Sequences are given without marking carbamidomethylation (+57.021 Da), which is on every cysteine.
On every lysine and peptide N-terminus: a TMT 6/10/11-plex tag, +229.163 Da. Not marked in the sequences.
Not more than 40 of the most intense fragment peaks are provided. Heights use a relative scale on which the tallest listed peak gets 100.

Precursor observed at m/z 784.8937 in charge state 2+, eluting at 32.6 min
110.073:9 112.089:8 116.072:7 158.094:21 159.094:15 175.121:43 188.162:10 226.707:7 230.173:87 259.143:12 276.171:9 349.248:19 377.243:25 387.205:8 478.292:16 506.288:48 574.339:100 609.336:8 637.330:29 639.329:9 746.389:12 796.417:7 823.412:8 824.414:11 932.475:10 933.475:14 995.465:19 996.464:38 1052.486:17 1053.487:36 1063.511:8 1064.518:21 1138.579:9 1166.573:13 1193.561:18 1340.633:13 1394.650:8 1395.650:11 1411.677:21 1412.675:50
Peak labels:
ion	m/z
y1 +R	175.121
y2 +T	276.171
y5 +GLQ	574.339
y7 +GD	746.389
y8 +W	932.475
y9 +M	1063.511
b1 +F	377.243
b2 +E	506.288
b3 +M	637.330
b4 +W	823.412
b6 +GD	995.465
b7 +G	1052.486
y1-NH3	158.094
y2-NH3	259.143
y3-NH3	387.205
a1	349.248
a2	478.292
a3	609.336
imm R-NH3	112.089
imm W	159.094
tag ion	230.173
Peptide call: FEMWGDGLQTR
Match probability: 0.99
Close rivals: none found
Molecular formula: C67[13C]4H106N17[15N]O20S | Explained intensity: 62% | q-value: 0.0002 | Protein: GDP-mannose 3,5-epimerase (At5g28840, Q93VR3) | Residues: 233-243 | Species: Arabidopsis thaliana

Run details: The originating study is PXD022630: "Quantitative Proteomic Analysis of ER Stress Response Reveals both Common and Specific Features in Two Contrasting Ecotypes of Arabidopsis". The sample was taken from Arabidopsis thaliana. The sample: material: whole seedlings. Enzyme used for proteolysis: trypsin. Instrument: Q Exactive (fragmentation by HCD).